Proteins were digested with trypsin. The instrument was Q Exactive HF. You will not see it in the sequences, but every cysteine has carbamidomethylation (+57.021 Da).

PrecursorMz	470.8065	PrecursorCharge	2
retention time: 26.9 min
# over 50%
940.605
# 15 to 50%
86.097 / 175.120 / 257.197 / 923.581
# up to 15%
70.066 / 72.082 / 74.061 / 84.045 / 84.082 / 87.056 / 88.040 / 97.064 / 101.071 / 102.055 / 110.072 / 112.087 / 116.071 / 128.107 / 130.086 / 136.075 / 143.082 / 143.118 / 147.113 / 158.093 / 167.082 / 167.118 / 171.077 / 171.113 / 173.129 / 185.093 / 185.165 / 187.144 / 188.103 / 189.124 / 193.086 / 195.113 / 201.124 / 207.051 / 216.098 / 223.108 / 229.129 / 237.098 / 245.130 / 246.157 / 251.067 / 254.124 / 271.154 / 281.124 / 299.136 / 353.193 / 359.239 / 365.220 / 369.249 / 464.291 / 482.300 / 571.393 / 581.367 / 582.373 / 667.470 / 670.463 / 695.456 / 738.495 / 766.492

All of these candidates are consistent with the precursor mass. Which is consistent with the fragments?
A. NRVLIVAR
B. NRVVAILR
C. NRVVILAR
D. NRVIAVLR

NRVVILAR, listed as C. Counting the matched b and y ions gives 7 for A, 5 for B, 9 for C and 5 for D.

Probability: 99%
Assigned peaks: 72.082 is V immonium; 86.097 is L/I immonium; 87.056 is a1+; 112.087 is R-NH3 immonium; 158.093 is y1-NH3+; 175.120 is y1+; 229.129 is y2-NH3+; 246.157 is y2+; 254.124 is b2-NH3+; 271.154 is b2+; 353.193 is b3-NH3+; 359.239 is y3+; 571.393 is y5+; 582.373 is b5+; 670.463 is y6+; 695.456 is b6+; 738.495 is a7+; 766.492 is b7+; 940.605 is precursor+